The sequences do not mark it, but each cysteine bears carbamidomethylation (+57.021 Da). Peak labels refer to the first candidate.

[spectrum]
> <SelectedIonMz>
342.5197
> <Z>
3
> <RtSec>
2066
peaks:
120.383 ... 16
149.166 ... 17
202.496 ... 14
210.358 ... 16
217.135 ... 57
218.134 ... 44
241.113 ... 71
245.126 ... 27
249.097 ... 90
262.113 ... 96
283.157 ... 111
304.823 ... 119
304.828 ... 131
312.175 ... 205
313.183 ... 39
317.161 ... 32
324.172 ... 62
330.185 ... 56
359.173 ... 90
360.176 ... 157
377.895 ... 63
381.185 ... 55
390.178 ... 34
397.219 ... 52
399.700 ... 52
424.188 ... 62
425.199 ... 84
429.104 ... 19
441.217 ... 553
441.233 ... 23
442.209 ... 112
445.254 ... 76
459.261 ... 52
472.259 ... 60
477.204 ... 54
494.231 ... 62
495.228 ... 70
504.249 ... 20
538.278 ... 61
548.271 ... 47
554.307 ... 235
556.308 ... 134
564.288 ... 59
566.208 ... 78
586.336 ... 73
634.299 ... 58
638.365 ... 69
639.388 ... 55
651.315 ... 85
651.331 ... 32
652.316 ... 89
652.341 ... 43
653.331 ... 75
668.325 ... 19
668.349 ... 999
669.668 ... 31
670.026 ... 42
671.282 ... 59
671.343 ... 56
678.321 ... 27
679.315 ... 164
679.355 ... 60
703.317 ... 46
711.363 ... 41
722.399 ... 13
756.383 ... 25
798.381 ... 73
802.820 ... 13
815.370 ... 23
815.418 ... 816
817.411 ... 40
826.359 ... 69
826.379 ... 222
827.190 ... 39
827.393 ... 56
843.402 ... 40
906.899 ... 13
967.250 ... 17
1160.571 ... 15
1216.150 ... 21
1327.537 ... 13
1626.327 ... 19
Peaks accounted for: 312.175 [y2 +HR] | 441.217 [y3 +E] | 554.307 [y4 +I] | 668.349 [y5 +N] | 815.418 [y6 +F] | 304.828 [y7^3+ +P] | 472.259 [b4] | 424.188 [y3-NH3] | 651.315 [y5-NH3] | 798.381 [y6-NH3] | 399.700 [y6-NH3^2+] | 359.173 [internal PFN] | 504.249 [internal FNIE]
Match: LPFNIEHR
Probability correct: 98%
Lower-ranked matches: n/a
Modified residues: none
Mass error: -7.9 ppm
Share of listed intensity explained: 47%
Bonds covered: 6 of 7
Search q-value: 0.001
From protein: Uncharacterized protein (NEF87_002893, A0ABY6HTD0)
Measured neutral mass: 1024.537 Da
Order not fixed by the main ion series: H7-R8

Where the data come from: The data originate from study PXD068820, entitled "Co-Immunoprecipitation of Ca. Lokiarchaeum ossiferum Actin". This one is from Candidatus Lokiarchaeum ossiferum. The proteins were cleaved with trypsin. The instrument in this experiment was timsTOF HT.